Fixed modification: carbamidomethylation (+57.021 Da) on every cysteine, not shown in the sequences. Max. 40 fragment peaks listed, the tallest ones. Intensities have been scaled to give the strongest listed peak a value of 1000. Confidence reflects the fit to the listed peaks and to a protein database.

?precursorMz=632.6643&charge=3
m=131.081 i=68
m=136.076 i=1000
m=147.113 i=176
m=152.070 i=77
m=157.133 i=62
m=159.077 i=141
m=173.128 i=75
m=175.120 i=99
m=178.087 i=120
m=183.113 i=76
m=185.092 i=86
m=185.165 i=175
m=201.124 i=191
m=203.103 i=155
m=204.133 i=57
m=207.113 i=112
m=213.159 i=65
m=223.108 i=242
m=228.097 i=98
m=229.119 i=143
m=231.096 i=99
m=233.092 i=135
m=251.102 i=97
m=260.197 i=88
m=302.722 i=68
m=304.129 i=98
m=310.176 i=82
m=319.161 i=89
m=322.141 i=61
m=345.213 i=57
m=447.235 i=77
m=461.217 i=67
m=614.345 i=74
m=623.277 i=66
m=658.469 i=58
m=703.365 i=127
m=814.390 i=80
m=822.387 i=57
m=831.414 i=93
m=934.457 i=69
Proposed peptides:
  IN[Deamidated]LDGHTLSIQGEQELK	85%
  anything else	15%
PTMs: deamidation on N2; Elemental formula: C81H134N22O30; Calculated monoisotopic mass: 1894.9636 Da; Precursor error: +3.9 ppm; Cleavages seen: 5 of 16; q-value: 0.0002; Neutral mass: 1894.971 Da
Labelled peaks: y1 (147.113), a2 (201.124), b2 (229.119), y2 (260.197), y6 (703.365), y7-NH3 (814.390), y7 (831.414), b9-H2O (934.457)

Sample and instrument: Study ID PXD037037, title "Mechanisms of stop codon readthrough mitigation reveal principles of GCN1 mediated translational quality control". The study's record names Caenorhabditis elegans and Homo sapiens. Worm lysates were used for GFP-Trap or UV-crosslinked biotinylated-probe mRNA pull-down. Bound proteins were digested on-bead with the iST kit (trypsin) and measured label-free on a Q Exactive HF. The protease used was trypsin. These are HCD spectra acquired on Q Exactive HF.